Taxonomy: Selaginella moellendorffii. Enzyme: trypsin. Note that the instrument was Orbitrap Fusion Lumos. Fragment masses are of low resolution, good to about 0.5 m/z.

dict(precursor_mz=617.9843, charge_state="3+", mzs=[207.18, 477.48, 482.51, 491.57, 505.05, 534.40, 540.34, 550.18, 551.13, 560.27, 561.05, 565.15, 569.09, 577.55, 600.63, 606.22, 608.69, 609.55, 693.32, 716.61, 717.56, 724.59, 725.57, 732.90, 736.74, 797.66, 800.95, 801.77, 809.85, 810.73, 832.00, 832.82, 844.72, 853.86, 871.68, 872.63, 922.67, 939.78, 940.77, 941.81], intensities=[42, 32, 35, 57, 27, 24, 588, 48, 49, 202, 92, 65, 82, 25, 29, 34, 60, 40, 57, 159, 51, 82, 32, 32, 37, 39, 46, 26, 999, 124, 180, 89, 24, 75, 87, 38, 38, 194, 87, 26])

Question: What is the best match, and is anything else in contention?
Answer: SFPLRDQHFFTSIEK, probability 99%

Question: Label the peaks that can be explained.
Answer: {"809.85": "y13²⁺", "540.34": "y13³⁺", "716.61": "b6", "871.68": "y7", "569.09": "y9²⁺", "724.59": "y6", "565.15": "b9²⁺", "491.57": "b8²⁺", "717.56": "b6 M+1", "872.63": "y7 M+1", "725.57": "y6 M+1", "505.05": "y8²⁺", "577.55": "y5"}

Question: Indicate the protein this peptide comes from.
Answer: NAD-dependent epimerase/dehydratase domain-containing protein (SELMODRAFT_110839, D8S7Z7), residues 290 to 304; the same sequence is also encoded elsewhere (other genes: 1).

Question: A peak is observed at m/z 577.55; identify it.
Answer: The signal at m/z 577.55 corresponds to y5, namely the last 5 residues (TSIEK), charge 1+.